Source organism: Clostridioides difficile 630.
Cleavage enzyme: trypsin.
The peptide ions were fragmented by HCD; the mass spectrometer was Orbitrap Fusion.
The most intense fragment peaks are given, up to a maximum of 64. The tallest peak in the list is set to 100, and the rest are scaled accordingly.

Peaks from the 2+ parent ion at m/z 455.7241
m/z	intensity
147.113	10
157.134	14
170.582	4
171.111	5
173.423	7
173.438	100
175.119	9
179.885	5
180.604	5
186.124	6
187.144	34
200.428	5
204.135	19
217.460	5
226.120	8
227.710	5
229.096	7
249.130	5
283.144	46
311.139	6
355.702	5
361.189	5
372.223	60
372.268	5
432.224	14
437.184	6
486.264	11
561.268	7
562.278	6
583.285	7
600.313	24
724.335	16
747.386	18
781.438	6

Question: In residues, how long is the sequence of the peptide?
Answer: Residues: 8.

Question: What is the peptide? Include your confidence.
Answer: YFNNPAGK (99%)

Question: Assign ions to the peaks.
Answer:
147.113 y1
186.124 y2-H2O
204.135 y2
226.120 int. PAG
229.096 int. NN
283.144 a2
311.139 b2
372.223 y4
486.264 y5
583.285 y6-NH3
600.313 y6
747.386 y7

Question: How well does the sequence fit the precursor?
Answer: By calculation the m/z is 455.7245, which means an error of -0.9 ppm.

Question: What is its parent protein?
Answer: Ribonuclease (CD630_13420, Q18BL1), residues 72 to 79.

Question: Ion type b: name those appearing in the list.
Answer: b2.

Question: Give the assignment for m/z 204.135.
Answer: m/z 204.135 is assigned as y2, that is, the last 2 residues (GK), charge 1+.